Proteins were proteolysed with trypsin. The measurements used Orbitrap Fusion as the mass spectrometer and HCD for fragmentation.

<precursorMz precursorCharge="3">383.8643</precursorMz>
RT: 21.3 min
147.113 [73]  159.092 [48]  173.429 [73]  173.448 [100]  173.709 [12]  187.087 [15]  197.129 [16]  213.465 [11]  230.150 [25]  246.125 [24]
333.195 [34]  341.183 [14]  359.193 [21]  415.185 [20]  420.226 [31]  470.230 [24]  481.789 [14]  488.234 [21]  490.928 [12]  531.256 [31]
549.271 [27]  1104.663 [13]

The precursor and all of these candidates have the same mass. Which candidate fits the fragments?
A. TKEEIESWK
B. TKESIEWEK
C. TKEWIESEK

A. The b and y ions that match come to 7 for A, 3 for B and 3 for C.

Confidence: firm
What each peak is: 147.11 y1 | 159.09 immonium W | 230.15 b2 | 333.20 y2 | 341.18 b3-H2O | 359.19 b3 | 420.23 y3 | 470.23 b4-H2O | 488.23 b4 | 531.26 y4-H2O | 549.27 y4